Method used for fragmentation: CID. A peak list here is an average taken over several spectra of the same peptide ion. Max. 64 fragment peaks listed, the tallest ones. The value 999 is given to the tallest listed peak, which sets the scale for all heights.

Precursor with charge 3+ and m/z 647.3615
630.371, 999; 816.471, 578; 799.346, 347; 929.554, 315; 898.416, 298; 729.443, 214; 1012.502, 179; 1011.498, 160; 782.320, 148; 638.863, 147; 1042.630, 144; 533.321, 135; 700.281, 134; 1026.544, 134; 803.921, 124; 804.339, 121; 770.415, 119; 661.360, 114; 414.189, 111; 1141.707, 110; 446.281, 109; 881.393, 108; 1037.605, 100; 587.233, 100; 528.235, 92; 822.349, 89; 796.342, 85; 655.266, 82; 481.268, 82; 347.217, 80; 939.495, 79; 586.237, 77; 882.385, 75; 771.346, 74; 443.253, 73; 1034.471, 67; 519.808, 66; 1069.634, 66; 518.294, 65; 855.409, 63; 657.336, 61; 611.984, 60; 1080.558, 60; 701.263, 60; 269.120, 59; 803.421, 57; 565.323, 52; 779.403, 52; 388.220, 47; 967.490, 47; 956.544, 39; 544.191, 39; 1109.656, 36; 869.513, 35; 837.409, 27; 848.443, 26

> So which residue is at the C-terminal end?
K (lysine).

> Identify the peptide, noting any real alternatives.
GVDGEQNVVLISVPSVLSK
Estimated confidence: very strong

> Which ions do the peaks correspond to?
y3 = 347.217 | y5 = 533.321 | b6 = 586.237 | y6 = 630.371 | b7 = 700.281 | y7 = 729.443 | a8 = 771.346 | b8-17 = 782.320 | b8 = 799.346 | y8 = 816.471 | b9-17 = 881.393 | b9-17 M+1 = 882.385 | b9 = 898.416 | y9 = 929.554 | b10 = 1011.498 | b10 M+1 = 1012.502 | y10 = 1042.630 | y11 = 1141.707

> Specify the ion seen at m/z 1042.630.
You are looking at y10 at m/z 1042.630, which corresponds to the last 10 residues (LISVPSVLSK), charge 1+.